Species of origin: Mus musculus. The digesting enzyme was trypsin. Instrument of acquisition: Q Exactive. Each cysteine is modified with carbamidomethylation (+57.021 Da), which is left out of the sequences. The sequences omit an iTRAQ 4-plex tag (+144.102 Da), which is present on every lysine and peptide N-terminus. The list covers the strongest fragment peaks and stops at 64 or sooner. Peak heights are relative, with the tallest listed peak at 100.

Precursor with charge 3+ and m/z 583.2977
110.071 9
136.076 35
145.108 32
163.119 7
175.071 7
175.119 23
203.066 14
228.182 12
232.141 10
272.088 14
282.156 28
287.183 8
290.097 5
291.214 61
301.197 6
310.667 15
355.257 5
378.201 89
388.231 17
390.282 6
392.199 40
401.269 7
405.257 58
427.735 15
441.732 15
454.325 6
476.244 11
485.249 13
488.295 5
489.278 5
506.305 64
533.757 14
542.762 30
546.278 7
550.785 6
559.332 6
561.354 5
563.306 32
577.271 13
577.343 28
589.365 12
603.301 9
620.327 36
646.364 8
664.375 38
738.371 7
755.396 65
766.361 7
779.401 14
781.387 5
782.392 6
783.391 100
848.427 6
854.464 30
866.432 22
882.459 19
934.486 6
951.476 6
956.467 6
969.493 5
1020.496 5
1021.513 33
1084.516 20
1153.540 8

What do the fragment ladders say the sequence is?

Precursor m/z = 583.2977, charge = 3+, neutral mass = 1746.871 Da.

y series, read from the C-terminus, starting from water plus a proton (19.018):
y1 291.214: +272.196 = K(+144.10)
y2 405.257: +114.043 = N
y3 506.305: +101.048 = T
y4 577.343: +71.038 = A
y5 664.375: +87.032 = S
y6 779.401: +115.026 = D
y7 866.432: +87.031 = S
From the end of the y ladder to the whole peptide (MH+): 881.45 = a gap that this step does not resolve

b series, read from the N-terminus, beginning at a proton (1.007):
b 563.306: +562.299 = a gap that this step does not resolve
b 620.327: +57.021 = G
b 783.391: +163.064 = Y
b 882.459: +99.068 = V
b 969.493: +87.034 = S
b 1084.516: +115.023 = D

Result: <562.299>GYVSDSATNK, incomplete where a mass is shown.

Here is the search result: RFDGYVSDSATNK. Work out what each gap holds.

The gap of 562.299 is (+144.10)-RFD, calculated 562.299.
Its calculated mass is 1746.878 Da, and the precursor gives 1746.871.

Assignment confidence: 0.99
What each peak is: y1 +K at 291.214, y2 +N at 405.257, y3 +T at 506.305, y4 +A at 577.343, y5 +S at 664.375, y6 +D at 779.401, y7 +S at 866.432, b3 +RFD at 563.306, b3^2 at 282.156, b4 +G at 620.327, b4^2 at 310.667, b5 +Y at 783.391, b5^2 at 392.199, b6 +V at 882.459, b6^2 at 441.732, b7 +S at 969.493, b7^2 at 485.249, b8 +D at 1084.516, b8^2 at 542.762, y2-NH3 at 388.231, y3-H2O at 488.295, y3-NH3 at 489.278, y4-H2O at 559.332, y5-H2O at 646.364, y7-H2O at 848.427, b3-NH3 at 546.278, b4-NH3 at 603.301, b5-NH3 at 766.361, b7-H2O at 951.476, b7-H2O^2 at 476.244, b8-H2O^2 at 533.757, b9-H2O at 1153.540, b9-H2O^2 at 577.271, a5 at 755.396, a6 at 854.464, int(SD-CO) at 175.071, int(SD) at 203.066, int(SDS-H2O) at 272.088, int(SDS) at 290.097, immonium Y at 136.076, tag ion at 145.108